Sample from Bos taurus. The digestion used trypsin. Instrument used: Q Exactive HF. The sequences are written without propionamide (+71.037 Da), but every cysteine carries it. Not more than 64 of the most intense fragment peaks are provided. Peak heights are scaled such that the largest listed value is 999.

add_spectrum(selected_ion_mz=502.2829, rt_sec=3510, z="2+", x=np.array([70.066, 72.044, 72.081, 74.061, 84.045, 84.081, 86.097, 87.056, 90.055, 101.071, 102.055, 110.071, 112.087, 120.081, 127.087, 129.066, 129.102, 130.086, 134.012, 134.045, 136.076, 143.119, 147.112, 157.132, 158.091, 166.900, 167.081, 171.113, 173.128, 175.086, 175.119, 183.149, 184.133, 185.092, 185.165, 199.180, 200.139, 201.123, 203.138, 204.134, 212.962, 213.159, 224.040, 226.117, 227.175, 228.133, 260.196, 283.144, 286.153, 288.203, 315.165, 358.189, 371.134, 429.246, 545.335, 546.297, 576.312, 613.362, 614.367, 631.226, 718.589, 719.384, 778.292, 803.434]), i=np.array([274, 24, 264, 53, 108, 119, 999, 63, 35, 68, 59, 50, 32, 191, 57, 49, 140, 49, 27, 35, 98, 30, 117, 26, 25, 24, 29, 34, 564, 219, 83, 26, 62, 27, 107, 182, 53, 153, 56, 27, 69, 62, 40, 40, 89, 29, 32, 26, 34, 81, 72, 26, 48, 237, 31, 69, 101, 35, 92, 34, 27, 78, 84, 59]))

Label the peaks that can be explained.
ion	m/z
y1 +K	147.112
y2 +G	204.134
y4 +PQ	429.246
y5 +F	576.312
y7 +NL	803.434
b2 +SI	201.123
b3 +N	315.165
y1-H2O	129.102
y1-NH3	130.086
a2	173.128
int(IN-CO)	200.139
int(PQ)	226.117
int(IN)	228.133
immonium P	70.066
immonium Q-NH3	84.045
immonium K-NH3	84.081
immonium L/I	86.097
immonium N	87.056
immonium Q	101.071
immonium F	120.081

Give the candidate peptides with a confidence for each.
SINLFPQGK
Probability: 0.99

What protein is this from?
Synaptotagmin-like protein 2 (SYTL2, A0AAA9SA75), residues 607 to 615.

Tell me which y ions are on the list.
y1, y2, y4, y5 and y7.

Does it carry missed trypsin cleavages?
Missed cleavages: none.